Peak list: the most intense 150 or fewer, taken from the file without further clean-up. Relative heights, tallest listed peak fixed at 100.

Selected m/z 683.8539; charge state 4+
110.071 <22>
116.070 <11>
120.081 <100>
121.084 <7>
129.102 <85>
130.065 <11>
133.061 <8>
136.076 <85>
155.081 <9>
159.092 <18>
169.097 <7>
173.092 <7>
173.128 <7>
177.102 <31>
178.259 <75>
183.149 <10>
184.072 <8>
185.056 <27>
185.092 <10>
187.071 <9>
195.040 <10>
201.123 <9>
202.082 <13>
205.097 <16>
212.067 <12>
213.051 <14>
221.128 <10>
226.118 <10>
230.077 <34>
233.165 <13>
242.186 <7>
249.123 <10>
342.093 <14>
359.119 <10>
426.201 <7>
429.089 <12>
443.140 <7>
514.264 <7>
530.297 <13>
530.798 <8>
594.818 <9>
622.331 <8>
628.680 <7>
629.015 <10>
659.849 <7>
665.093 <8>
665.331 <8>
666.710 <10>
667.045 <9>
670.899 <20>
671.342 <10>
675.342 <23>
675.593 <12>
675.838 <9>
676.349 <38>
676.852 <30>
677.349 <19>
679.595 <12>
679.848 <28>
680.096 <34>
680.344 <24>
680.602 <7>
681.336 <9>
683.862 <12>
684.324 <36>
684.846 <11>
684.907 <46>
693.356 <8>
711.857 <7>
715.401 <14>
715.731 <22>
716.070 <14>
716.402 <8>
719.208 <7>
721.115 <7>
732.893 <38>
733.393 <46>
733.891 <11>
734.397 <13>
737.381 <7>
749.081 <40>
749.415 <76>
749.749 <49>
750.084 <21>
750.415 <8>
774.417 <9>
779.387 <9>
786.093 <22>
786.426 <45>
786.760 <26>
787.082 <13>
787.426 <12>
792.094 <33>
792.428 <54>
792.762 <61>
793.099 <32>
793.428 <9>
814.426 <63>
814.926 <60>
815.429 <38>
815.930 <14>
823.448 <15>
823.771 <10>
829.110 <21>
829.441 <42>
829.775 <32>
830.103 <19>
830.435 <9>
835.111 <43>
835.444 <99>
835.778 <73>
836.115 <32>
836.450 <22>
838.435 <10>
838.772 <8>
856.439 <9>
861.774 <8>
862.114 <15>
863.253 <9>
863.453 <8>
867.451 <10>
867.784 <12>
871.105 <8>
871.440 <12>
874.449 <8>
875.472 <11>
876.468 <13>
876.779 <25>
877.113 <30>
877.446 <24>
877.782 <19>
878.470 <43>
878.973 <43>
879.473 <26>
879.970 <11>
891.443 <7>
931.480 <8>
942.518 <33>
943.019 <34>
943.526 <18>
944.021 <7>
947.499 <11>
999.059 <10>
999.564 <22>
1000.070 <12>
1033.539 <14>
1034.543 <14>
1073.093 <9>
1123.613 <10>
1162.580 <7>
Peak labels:
y3 426.20
y6 875.47
y8++ 530.30
y9++ 594.82
y10++ 676.35
y11++ 732.89
y12++ 814.43
y13++ 878.47
y14++ 942.52
y14+++ 628.68
y15++ 999.06
y16+++ 715.40
y17+++ 749.08
y18+++ 792.09
y19+++ 835.11
b2 230.08
b3 359.12
b20+++ 856.44
b2-H2O 212.07
b2-NH3 213.05
b3-NH3 342.09
a2 202.08
parent-NH3++++ 679.60
imm H 110.07
imm F 120.08
imm Y 136.08
imm F iso1 121.08
y8++ iso1 530.80
y14+++ iso1 629.02
y10++ iso1 676.85
y10++ iso2 677.35
parent-NH3++++ iso1 679.85
parent-NH3++++ iso2 680.10
parent-NH3++++ iso3 680.34
y16+++ iso1 715.73
y16+++ iso2 716.07
y16+++ iso3 716.40
y11++ iso1 733.39
y11++ iso2 733.89
y11++ iso3 734.40
y17+++ iso1 749.42
y17+++ iso2 749.75
y17+++ iso3 750.08
y18+++ iso1 792.43
y18+++ iso2 792.76
y18+++ iso3 793.10
y12++ iso1 814.93
y12++ iso2 815.43
y12++ iso3 815.93
y19+++ iso1 835.44
y19+++ iso2 835.78
y19+++ iso3 836.12
y13++ iso1 878.97
y13++ iso2 879.47
y13++ iso3 879.97
y14++ iso1 943.02
y14++ iso2 943.53
y14++ iso3 944.02
y15++ iso1 999.56
y15++ iso2 1000.07
Rank 1: DNEETFLKKYLYEIARRHPYF (confidence 0.99)
Modifications: none
Chemical formula: C128H186N32O35
Theoretical neutral mass: 2731.3758 Da
Matched intensity: 57%
Cleavages seen: 15 of 20
Protein: Albumin (ALB, P02768)
Protein positions: 153-173
Measured neutral mass: 2731.386 Da
Order not fixed by the main ion series: D1-N2, I14-A15, R16-H18, P19-Y20

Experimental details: The specimen is from Homo sapiens. Conditions of this sample: material: brain tumor tissue; clinical group: medulloblastoma; extract: HLA class II immunoprecipitation (Tü39 and L243). Keep in mind that nobody digested this sample with a protease before measuring it. Fragmentation: HCD; instrument: Orbitrap Fusion Lumos.